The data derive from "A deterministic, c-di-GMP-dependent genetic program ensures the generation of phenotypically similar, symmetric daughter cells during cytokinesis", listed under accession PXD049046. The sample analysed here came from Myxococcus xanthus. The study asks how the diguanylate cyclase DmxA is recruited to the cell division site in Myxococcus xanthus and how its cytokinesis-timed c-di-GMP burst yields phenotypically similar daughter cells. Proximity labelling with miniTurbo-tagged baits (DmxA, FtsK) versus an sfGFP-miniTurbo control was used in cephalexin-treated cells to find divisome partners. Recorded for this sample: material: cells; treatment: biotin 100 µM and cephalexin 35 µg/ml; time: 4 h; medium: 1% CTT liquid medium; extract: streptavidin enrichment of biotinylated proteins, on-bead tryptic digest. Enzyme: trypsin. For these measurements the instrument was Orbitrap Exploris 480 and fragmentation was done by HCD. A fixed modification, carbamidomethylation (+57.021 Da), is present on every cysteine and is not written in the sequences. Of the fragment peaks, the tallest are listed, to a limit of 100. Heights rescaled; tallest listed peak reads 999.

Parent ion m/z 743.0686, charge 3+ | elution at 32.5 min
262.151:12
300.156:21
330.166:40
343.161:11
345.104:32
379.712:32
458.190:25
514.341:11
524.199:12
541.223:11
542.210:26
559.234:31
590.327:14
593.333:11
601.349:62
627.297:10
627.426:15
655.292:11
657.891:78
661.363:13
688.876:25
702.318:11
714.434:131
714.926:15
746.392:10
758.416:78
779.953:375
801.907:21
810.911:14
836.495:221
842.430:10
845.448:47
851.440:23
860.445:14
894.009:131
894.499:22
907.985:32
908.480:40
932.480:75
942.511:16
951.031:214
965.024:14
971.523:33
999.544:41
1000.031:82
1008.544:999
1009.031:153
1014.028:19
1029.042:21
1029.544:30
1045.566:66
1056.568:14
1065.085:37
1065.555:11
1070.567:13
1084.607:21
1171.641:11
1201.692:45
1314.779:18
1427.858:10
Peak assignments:
801.907 y14++
851.440 y15++ +V
907.985 y16++ +L
1029.042 y18++ +EI
300.156 b3 +VAE
842.430 y15-H2O++
908.480 b9-NH3
1029.544 y18++ iso1
ID: VAEILVENGRPVEFGQ(-nh3)ALFR
Certainty: 0.20
Could also be: VAEILVEN(-nh3)GRPVEFGQALFR, 0.10
Positional isomers that this scan does not fully resolve.
Observed mass: 2226.184 Da